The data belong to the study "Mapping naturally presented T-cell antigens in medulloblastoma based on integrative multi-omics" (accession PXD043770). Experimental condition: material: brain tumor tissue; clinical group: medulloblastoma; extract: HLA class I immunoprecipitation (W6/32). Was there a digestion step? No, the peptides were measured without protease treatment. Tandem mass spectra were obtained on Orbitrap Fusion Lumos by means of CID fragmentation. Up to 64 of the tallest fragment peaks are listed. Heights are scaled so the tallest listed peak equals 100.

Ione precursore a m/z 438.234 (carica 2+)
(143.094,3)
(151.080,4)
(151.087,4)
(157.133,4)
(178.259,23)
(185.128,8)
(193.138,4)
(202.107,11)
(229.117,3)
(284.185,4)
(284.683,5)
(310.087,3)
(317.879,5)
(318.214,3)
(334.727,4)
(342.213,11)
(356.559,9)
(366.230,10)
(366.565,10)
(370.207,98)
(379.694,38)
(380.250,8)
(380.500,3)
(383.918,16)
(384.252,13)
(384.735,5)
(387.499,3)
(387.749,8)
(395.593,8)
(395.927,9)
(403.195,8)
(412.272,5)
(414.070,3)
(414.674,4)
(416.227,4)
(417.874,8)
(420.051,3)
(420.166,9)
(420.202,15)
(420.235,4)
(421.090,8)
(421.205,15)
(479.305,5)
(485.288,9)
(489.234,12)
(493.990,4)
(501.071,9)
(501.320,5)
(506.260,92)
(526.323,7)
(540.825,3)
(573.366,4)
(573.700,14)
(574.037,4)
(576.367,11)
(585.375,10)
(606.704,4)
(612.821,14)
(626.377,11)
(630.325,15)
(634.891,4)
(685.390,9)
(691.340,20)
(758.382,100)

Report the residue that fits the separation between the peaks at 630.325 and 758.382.
The gap is 128.057, which matches glutamine (Q), residue mass 128.059.

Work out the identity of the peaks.
506.260 -> y4, 691.340 -> y7, 185.128 -> b2, 370.207 -> b5, 630.325 -> b7, 758.382 -> b8, 229.117 -> y2-NH3, 489.234 -> y4-NH3, 157.133 -> a2, 342.213 -> a5

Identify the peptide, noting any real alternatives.
- ALGGAPYQV (0.99)

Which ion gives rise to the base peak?
m/z 758.382 is assigned as b8, that is, the first 8 residues (ALGGAPYQ), charge 1+.

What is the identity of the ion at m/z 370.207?
At m/z 370.207 the ion is b5, which denotes the first 5 residues (ALGGA), charge 1+.